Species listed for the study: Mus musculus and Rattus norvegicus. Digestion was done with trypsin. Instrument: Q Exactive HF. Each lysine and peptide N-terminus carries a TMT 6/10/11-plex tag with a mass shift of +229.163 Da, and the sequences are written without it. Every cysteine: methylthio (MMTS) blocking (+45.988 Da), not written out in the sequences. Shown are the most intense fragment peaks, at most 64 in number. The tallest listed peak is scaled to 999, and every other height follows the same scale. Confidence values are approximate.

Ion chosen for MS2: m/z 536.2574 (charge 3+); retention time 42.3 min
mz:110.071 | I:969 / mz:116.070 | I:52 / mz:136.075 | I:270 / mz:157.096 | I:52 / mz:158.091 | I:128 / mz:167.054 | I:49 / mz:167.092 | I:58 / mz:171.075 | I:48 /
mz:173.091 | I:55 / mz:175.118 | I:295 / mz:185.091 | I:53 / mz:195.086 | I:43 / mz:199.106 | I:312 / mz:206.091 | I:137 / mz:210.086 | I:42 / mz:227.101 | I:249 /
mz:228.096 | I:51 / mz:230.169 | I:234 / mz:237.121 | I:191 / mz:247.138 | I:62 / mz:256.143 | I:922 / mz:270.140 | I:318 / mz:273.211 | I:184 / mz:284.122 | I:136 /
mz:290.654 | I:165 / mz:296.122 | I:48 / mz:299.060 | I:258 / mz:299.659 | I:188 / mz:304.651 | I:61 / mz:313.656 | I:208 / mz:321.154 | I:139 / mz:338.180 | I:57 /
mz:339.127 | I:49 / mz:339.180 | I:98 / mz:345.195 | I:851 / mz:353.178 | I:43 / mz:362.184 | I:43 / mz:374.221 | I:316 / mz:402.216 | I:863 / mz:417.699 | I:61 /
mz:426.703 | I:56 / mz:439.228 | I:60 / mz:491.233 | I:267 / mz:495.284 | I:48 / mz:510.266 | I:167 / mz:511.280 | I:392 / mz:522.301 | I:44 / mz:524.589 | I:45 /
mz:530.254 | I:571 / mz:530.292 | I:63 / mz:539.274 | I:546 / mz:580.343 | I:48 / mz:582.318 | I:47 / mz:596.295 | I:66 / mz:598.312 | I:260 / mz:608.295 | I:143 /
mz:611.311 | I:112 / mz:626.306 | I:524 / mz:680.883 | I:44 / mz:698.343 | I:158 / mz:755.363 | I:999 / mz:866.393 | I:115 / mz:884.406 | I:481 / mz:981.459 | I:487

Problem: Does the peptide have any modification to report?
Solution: Nope.

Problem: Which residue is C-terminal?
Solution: Arginine [R].

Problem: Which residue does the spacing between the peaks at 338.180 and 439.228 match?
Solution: The interval measures 101.048 and matches threonine (T), residue mass 101.048.

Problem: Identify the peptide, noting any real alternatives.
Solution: DGHSPEGSTATYR 0.99

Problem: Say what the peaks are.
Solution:
immonium H	110.071
immonium Y	136.075
int(SP-CO)	157.096
y1-NH3	158.091
int(GH-CO)	167.092
int(TA)	173.091
y1	175.118
int(SP)	185.091
int(GH)	195.086
int(PE-CO)	199.106
int(PE)	227.101
intact tag	230.169
b3++	270.140
int(PEG)	284.122
b4-H2O++	304.651
b4++	313.656
y2-NH3	321.154
y2	338.180
b1	345.195
b5-H2O++	353.178
b5++	362.184
a2	374.221
b2	402.216
b6-H2O++	417.699
b6++	426.703
y3	439.228
y9++	491.233
y4	510.266
a3	511.280
precursor-H2O+++	530.254
b3	539.274
a4	598.312
b4-H2O	608.295
y5	611.311
b4	626.306
y6	698.343
y7	755.363
y8-H2O	866.393
y8	884.406
y9	981.459